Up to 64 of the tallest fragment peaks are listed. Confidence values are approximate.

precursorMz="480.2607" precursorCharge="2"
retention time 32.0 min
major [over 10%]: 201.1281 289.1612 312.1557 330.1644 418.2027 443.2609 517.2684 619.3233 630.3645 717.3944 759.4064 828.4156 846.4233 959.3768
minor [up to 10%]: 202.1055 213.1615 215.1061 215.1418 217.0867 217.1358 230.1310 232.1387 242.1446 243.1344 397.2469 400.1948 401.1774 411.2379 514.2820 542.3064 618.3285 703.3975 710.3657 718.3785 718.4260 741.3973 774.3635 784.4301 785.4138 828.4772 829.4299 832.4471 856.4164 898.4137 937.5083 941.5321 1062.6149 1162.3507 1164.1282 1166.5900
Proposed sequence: LSELVEGGR (99%)
Precursor error: -1.6 ppm
Intensity explained: 75%
Protein: Caveolae associated protein 1 (LOC110491691, A0A060WEH2)
Organism: Oncorhynchus mykiss
Order not fixed by the main ion series: none
Identified fragments:
232.1387 → y2
289.1612 → y3
418.2027 → y4
517.2684 → y5
630.3645 → y6
759.4064 → y7
846.4233 → y8
330.1644 → b3
785.4138 → b8
400.1948 → y4-H2O
401.1774 → y4-NH3
741.3973 → y7-H2O
828.4156 → y8-H2O
312.1557 → b3-H2O
710.3657 → b7-H2O
243.1344 → internal EL

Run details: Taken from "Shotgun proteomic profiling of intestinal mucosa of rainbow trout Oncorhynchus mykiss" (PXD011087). The material is from Oncorhynchus mykiss. Rainbow trout were bath-exposed to Yersinia ruckeri biotype 1 (CSF007-82) or biotype 2 (A7959-11), or mock-exposed to sterile broth, and the posterior intestinal mucosa was sampled to profile proteome changes. Pools of three fish form three biological replicates per group; these runs are the information-dependent acquisition runs at 3 days post exposure. Sample details: material: posterior intestinal mucosa; treatment: mock exposure (sterile tryptic soya broth); time: 3 days post exposure; extract: FASP tryptic digest. Digestion of the proteins employed trypsin. Recorded on TripleTOF 5600.